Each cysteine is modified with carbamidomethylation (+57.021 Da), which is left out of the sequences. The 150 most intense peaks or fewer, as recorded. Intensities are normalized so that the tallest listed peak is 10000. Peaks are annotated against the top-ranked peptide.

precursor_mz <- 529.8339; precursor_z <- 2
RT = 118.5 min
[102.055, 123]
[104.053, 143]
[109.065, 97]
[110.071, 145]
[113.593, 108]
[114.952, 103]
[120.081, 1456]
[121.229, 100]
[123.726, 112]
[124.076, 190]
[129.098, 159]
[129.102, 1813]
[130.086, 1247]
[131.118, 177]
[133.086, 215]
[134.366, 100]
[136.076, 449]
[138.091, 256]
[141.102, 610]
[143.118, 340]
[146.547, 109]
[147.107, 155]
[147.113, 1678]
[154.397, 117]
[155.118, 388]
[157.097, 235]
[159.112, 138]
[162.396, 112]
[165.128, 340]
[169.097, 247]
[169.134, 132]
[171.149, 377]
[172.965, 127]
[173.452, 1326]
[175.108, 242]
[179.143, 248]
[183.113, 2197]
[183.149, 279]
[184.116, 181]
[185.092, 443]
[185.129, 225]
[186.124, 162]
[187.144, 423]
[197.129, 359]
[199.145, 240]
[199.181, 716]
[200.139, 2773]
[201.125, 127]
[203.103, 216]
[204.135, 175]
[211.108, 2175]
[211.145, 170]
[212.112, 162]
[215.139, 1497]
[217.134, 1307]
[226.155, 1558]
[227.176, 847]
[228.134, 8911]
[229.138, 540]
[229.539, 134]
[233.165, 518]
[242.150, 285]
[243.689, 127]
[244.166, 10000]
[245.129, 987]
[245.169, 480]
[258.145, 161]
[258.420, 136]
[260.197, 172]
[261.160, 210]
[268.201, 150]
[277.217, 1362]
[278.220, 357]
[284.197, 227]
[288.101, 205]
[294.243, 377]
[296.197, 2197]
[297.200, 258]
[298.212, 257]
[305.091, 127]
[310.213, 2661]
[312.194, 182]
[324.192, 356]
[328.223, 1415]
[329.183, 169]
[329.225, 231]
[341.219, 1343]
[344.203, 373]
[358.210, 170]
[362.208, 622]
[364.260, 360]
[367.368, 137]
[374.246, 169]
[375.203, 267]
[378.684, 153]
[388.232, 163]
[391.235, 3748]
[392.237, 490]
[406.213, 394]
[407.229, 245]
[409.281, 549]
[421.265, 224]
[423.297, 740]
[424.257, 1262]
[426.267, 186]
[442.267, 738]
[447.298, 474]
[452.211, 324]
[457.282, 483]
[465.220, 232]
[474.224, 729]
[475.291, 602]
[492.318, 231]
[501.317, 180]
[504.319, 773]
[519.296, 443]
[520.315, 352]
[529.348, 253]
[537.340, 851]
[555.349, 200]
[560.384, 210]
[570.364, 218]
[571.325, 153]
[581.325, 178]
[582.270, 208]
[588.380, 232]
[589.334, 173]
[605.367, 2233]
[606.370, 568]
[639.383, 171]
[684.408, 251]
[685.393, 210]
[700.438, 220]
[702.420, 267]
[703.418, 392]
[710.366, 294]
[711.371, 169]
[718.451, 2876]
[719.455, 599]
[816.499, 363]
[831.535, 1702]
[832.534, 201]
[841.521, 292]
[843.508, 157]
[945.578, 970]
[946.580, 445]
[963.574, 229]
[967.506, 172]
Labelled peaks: 147.113 y1, 244.166 y2, 391.235 y3, 504.319 y4, 605.367 y5, 718.451 y6, 831.535 y7, 945.578 y8, 228.134 b2, 341.219 b3, 555.349 b5, 129.102 y1-H2O, 130.086 y1-NH3, 226.155 y2-H2O, 700.438 y6-H2O, 211.108 b2-NH3, 324.192 b3-NH3, 537.340 b5-H2O, 200.139 a2, 187.144 int LT-CO, 197.129 int LT-H2O, 199.181 int IL-CO, 215.139 int LT, 217.134 int FP-CO, 227.176 int IL, 233.165 int LF-CO, 245.129 int FP, 261.160 int LF, 310.213 int ILT-H2O, 328.223 int ILT, 358.210 int LFP, 362.208 int TLF, 442.267 int NILT, 475.291 int LTLF, 120.081 imm F, 212.112 b2-NH3 isotope, 229.138 b2 isotope, 245.169 y2 isotope, 329.225 int ILT isotope, 392.237 y3 isotope, 606.370 y5 isotope, 719.455 y6 isotope, 832.534 y7 isotope, 946.580 y8 isotope
Assignment: INILTLFPK [99%]
Modifications: none; Calculated mass: 1057.6536 Da; Precursor error: -0.3 ppm; Bond coverage: 8 of 8; Species: Fusobacterium nucleatum; Measured neutral mass: 1057.653 Da

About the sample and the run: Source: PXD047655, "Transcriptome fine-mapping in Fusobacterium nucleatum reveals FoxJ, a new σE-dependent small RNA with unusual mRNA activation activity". In terms of species, the sample is from Fusobacterium nucleatum subsp. nucleatum ATCC 23726. The sample: strain: ATCC 23726; material: cells; genome: NZ_CP028109.1. The proteins were cleaved with trypsin. Setup: Orbitrap Fusion, HCD.